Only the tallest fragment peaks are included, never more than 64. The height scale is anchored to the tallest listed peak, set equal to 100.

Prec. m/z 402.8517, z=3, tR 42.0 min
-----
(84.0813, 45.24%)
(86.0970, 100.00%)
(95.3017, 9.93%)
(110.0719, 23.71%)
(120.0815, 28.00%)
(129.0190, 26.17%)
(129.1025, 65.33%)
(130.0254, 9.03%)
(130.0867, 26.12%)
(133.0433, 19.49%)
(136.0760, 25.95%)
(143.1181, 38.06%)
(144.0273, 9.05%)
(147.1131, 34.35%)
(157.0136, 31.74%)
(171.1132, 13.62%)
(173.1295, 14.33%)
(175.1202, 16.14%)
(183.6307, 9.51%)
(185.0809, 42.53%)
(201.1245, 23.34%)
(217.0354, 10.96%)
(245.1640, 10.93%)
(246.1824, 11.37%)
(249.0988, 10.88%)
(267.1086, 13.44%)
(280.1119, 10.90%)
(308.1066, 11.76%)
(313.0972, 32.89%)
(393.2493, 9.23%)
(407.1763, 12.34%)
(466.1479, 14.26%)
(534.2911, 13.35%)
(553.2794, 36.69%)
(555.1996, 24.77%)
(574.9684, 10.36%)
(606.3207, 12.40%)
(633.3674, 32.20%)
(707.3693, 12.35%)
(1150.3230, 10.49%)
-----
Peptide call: EHC(cam)GAVC(cam)FVK
ID confidence: 0.99
PTMs: carbamidomethylation on C3 and carbamidomethylation on C7
Formula: C51H79N15O15S2
Monoisotopic mass: 1205.5321 Da
Bonds covered: 6 of 9
From protein: Actin nucleation-promoting factor WAS (WAS, P42768)
Protein positions: 67-76
Species: Homo sapiens
Stretches of unproven order: E1-H2, C3-A5
Peak identities: y1 at 147.1131, y2 at 246.1824, y3 at 393.2493, y4 at 553.2794, b2 at 267.1086, b5 at 555.1996, y1-H2O at 129.1025, y1-NH3 at 130.0867, b2-H2O at 249.0988, b4-H2O at 466.1479, internal-VC(cam)F at 407.1763, imm. K-NH3 at 84.0813, imm. H at 110.0719, imm. F at 120.0815, imm. C(cam) at 133.0433

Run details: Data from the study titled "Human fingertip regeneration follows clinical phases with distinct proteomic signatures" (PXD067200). Sample: Homo sapiens. Recorded for this sample: material: wound fluid; clinical group: fingertip amputation wound; treatment: silicone finger cap. Protein digestion was performed with trypsin. MS/MS acquired on Q Exactive HF.